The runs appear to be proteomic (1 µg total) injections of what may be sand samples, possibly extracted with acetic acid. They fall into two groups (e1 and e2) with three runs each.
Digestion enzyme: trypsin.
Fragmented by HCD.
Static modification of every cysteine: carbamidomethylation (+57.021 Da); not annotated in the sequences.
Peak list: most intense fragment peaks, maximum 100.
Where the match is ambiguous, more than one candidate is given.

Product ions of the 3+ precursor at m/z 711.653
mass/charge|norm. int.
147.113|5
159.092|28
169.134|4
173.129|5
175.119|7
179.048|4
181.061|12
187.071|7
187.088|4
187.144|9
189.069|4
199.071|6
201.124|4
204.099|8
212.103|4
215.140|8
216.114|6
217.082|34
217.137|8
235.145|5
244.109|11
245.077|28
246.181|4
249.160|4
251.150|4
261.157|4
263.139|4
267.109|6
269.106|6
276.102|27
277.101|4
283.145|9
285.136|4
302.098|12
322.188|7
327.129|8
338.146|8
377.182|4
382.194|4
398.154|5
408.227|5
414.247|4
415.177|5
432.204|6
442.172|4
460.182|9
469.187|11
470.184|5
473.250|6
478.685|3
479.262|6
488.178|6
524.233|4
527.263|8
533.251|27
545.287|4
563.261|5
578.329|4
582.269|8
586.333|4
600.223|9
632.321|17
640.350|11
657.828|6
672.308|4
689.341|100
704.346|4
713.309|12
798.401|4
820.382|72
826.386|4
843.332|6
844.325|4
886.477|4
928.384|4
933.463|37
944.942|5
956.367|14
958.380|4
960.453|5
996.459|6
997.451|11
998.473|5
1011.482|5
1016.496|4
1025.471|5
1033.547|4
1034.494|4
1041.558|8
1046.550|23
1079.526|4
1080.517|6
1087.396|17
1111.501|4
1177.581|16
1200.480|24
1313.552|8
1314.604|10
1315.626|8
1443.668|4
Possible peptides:
  DEGWMAEHMLIMGVTRPC | 99%
Molecular formula: C90H141N25O27S4
Monoisotopic mass: 2131.9312 Da
Explained intensity: 63%
Cleavages seen: 14 of 17
Peptide ends: one end was not made by the enzyme
Peak identities:
159.09  imm W
173.13  VT-CO internal
179.05  y1
187.07  EG internal
189.07  MG internal
201.12  VT internal
216.11  GW-CO internal
217.08  a2
244.11  GW internal
245.08  b2
267.11  EH internal
269.11  HM internal
276.10  y2
302.10  b3
338.15  AEH internal
382.19  HML internal
414.25  GVTR internal
415.18  y3-NH3
432.20  y3
460.18  a4
469.19  MAEH internal
478.69  b8(2+)
488.18  b4
533.25  y4
632.32  y5
657.83  y11(2+)
672.31  y6-NH3
689.34  y6
820.38  y7
933.46  y8
944.94  y16(2+)
956.37  b8
1046.55  y9
1087.40  b9
1177.58  y10
1200.48  b10
1313.55  b11